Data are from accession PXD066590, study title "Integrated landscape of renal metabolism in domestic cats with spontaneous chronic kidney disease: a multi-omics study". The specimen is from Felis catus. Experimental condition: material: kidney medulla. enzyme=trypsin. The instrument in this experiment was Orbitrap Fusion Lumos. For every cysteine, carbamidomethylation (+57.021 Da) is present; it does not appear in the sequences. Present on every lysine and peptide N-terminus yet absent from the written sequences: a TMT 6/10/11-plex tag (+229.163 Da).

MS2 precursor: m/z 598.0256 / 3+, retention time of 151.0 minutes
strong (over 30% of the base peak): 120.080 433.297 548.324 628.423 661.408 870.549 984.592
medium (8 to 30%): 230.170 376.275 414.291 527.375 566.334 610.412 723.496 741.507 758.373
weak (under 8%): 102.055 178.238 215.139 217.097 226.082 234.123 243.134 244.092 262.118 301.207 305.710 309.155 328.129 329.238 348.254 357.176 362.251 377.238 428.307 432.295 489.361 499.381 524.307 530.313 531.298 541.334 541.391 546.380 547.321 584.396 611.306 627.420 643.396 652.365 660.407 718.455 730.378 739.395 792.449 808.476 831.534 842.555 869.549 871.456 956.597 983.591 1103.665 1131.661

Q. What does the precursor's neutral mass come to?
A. The m/z less the proton mass (1.00728), all multiplied by 3, is 1791.055 Da.

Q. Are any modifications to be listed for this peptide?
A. The answer is yes: deamidation on N10.

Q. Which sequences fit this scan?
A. {"ALLTLENFIN[Deamidated]GK": "very high, 99%"}

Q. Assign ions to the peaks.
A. [(376.28, "y1 +K"), (433.30, "y2 +G"), (548.32, "y3 +N[Deamidated]"), (661.41, "y4 +I"), (808.48, "y5 +F"), (301.21, "b1 +A"), (414.29, "b2 +L"), (527.38, "b3 +L"), (628.42, "b4 +T"), (741.51, "b5 +L"), (870.55, "b6 +E"), (984.59, "b7 +N"), (1131.66, "b8 +F"), (530.31, "y3-H2O"), (531.30, "y3-NH3"), (643.40, "y4-H2O"), (610.41, "b4-H2O"), (723.50, "b5-H2O"), (499.38, "a3"), (842.56, "a6"), (956.60, "a7"), (1103.67, "a8"), (215.14, "internal-LT"), (226.08, "internal-EN-H2O"), (234.12, "internal-NF-CO"), (243.13, "internal-LE"), (244.09, "internal-EN"), (262.12, "internal-NF"), (357.18, "internal-LEN"), (102.06, "immonium E"), (120.08, "immonium F"), (230.17, "cleaved tag")]

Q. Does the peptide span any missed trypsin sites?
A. Missed cleavages: none.